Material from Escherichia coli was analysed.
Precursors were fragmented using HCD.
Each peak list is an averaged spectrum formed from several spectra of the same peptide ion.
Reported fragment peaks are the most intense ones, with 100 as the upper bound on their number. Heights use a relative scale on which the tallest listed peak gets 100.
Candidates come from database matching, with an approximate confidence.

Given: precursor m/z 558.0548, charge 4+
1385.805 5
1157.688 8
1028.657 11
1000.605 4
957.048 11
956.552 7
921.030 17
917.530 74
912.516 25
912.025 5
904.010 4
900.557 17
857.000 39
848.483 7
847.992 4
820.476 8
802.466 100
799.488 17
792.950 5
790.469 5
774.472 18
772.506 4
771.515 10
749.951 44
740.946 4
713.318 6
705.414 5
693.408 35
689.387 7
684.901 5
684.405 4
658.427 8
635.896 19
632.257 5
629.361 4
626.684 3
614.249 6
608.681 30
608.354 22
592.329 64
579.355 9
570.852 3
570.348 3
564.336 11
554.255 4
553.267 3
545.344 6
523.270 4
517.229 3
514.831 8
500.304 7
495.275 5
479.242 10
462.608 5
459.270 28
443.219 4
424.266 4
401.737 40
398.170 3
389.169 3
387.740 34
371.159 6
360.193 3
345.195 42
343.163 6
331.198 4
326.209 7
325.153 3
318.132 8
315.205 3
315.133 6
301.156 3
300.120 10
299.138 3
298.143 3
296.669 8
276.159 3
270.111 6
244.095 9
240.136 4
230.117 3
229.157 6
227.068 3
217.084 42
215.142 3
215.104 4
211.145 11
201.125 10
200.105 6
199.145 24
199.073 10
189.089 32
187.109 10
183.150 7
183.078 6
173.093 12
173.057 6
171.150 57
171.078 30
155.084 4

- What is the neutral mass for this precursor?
  From (m/z − 1.00728) × 4 we get 2228.190 Da.

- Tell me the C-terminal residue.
  That is lysine (K).

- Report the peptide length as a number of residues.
  A total of 19 residues.

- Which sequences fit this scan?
  TDTAQDVLDIEKEILRIEK
Estimated probability: 99%

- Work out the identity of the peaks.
  - y12²⁺, 749.951
- b2, 217.084
- y14²⁺, 857.000
- y11²⁺, 693.408
- a2, 189.089
- y15-NH3²⁺, 912.516
- y10²⁺, 635.896
- y13²⁺, 799.488
- y7, 900.557
- y15²⁺, 921.030
- y8, 1028.657
- y16²⁺ iso1, 957.048
- b2-H2O, 199.073
- y6, 771.515
- b3-H2O, 300.120
- y9²⁺, 579.355
- b3, 318.132
- y8²⁺, 514.831
- y5, 658.427
- y9, 1157.688
- y12³⁺, 500.304
- y16²⁺, 956.552
- y14-NH3²⁺, 848.483
- int QDV, 343.163
- int AQD, 315.133
- y4, 545.344
- b6-H2O, 614.249
- b4-H2O, 371.159
- b7-H2O, 713.318
- y11-NH3²⁺, 684.901
- b6, 632.257
- y11³⁺, 462.608
- y15-H2O²⁺, 912.025
- y11, 1385.805
- y6 iso1, 772.506
- y14-H2O²⁺, 847.992
- int DVLD, 443.219
- y10³⁺, 424.266
- y12-H2O²⁺, 740.946
- y11-H2O²⁺, 684.405
- y9-H2O²⁺ iso1, 570.852
- b4, 389.169
- int TAQ, 301.156
- y9-H2O²⁺, 570.348
- b5, 517.229
- y2, 276.159